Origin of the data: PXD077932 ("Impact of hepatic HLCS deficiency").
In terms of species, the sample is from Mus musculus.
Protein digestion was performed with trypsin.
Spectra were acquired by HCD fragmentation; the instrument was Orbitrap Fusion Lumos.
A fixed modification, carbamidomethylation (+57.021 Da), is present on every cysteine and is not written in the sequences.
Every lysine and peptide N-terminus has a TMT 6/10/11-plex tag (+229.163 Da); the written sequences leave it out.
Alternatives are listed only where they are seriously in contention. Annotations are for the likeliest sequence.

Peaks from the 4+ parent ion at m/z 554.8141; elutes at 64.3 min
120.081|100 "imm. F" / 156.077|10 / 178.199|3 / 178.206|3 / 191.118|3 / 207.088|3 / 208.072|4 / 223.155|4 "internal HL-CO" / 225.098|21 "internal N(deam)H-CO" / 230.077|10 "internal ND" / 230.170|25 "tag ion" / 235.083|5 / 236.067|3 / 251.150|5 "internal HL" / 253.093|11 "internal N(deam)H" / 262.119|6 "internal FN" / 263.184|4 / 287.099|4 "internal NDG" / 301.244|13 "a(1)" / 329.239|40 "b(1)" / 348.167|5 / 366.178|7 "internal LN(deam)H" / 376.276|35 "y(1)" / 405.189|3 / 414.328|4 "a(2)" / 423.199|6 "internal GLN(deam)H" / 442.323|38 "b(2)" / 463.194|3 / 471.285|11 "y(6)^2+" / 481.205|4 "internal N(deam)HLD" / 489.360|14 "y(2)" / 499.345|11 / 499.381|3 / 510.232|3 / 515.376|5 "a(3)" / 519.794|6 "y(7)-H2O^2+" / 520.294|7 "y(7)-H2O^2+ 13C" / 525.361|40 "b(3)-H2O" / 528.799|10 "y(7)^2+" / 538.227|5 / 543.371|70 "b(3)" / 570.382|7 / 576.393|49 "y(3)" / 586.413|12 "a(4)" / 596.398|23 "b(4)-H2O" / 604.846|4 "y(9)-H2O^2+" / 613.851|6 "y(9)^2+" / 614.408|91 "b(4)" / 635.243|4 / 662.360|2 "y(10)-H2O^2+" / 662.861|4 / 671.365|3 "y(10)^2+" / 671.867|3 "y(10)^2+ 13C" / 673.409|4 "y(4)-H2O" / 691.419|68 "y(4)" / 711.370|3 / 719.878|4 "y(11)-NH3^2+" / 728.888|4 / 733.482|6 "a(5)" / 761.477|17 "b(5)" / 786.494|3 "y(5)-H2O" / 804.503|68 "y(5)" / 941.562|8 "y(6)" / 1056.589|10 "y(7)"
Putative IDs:
* VITAFNDGLN(deam)HLDSLK: near certain, 99%
Modifications: deamidation on N10
Molecular formula: C94[13C]8H164N22[15N]2O30
Calculated monoisotopic mass: 2215.2254 Da
Error: +0.8 ppm
Matched intensity: 90%
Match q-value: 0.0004
Residues whose order the peaks leave open: G8-L9